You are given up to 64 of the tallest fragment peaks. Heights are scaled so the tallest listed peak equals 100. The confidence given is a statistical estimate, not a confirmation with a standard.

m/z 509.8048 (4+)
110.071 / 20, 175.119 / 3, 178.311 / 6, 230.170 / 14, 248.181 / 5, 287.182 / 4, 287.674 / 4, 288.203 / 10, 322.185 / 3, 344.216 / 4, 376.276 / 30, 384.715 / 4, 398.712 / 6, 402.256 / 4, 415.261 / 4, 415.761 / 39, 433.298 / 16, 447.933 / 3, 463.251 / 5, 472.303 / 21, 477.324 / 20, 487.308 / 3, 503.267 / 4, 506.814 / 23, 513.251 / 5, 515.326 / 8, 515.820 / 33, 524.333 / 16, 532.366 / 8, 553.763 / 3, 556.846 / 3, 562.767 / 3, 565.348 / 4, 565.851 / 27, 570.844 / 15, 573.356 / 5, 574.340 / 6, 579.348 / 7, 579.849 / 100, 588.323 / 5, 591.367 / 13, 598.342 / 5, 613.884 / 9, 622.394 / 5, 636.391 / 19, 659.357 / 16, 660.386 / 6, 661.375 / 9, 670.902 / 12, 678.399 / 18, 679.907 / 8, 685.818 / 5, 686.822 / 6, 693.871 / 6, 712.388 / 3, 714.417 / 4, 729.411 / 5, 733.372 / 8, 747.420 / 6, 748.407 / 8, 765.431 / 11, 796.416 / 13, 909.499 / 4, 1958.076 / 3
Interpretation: [+229.1629]-K[+229.1629]QDISQISSNTK[+229.1629] (99%)
Mods: a TMT 6/10/11-plex tag on the N-terminus, a TMT 6/10/11-plex tag on K1 and a TMT 6/10/11-plex tag on K12; Elemental formula: C79[13C]12H157N20[15N]3O28; Theoretical neutral mass: 2035.1882 Da; Precursor mass error: +0.9 ppm; Backbone bonds with an ion: 9 of 11; Order not shown by the fragments: K1-D3
Peak identities:
ion	m/z
y1 +K[+229.1629]	376.28
y2 +T	477.32
y3 +N	591.37
y4 +S	678.40
y5 +S	765.43
b3++ +[+229.1629]-K[+229.1629]QD	415.76
b4++ +I	472.30
b5++ +S	515.82
b6++ +Q	579.85
b7++ +I	636.39
b8++ +S	679.91
y3-H2O	573.36
y3-NH3	574.34
y3-H2O++	287.18
y3-NH3++	287.67
y4-H2O	660.39
y4-NH3	661.38
y5-H2O	747.42
y5-NH3	748.41
b5-H2O++	506.81
b6-H2O++	570.84
b8-H2O++	670.90
b9-H2O++	714.42
tag ion	230.17

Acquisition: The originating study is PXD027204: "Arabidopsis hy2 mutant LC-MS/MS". Source organism: Arabidopsis thaliana. Experimental condition: strain: Col-4; material: seedlings; genotype: wild type; medium: half-strength Murashige and Skoog, 1% sucrose, agar; fraction: 5. Proteolytic enzyme: trypsin. Peptides were fragmented with HCD and the spectra were recorded on Orbitrap Fusion Lumos.